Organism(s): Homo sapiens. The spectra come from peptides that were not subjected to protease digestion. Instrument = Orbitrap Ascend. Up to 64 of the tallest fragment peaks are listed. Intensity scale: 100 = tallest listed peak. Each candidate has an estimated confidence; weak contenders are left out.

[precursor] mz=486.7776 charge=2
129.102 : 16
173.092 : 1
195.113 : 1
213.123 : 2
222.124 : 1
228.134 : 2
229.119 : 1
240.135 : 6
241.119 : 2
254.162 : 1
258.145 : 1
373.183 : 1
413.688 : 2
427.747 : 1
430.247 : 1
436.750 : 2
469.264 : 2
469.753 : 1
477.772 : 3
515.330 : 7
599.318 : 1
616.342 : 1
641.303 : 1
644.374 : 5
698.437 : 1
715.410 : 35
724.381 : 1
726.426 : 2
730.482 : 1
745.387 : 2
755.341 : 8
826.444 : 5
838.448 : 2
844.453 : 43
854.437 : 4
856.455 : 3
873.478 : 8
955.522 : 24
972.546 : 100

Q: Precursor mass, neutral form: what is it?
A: Applying (m/z − 1.00728) × 2 yields 971.541 Da.

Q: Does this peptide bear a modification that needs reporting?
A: No.

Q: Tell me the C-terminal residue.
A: Valine, symbol V.

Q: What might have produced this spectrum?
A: KEAELRQV
Certainty: 99%

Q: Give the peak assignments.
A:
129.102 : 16 unassigned
173.092 : 1 unassigned
195.113 : 1 unassigned
213.123 : 2 unassigned
222.124 : 1 unassigned
228.134 : 2 y2-H2O
229.119 : 1 y2-NH3
240.135 : 6 b2-H2O
241.119 : 2 b2-NH3
254.162 : 1 unassigned
258.145 : 1 b2
373.183 : 1 unassigned
413.688 : 2 unassigned
427.747 : 1 unassigned
430.247 : 1 unassigned
436.750 : 2 unassigned
469.264 : 2 unassigned
469.753 : 1 unassigned
477.772 : 3 p-H2O++
515.330 : 7 y4
599.318 : 1 unassigned
616.342 : 1 unassigned
641.303 : 1 unassigned
644.374 : 5 y5
698.437 : 1 unassigned
715.410 : 35 y6
724.381 : 1 unassigned
726.426 : 2 unassigned
730.482 : 1 unassigned
745.387 : 2 unassigned
755.341 : 8 unassigned
826.444 : 5 y7-H2O
838.448 : 2 b7-NH3
844.453 : 43 y7
854.437 : 4 unassigned
856.455 : 3 unassigned
873.478 : 8 unassigned
955.522 : 24 unassigned
972.546 : 100 p

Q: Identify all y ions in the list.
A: y4, y5, y6 and y7.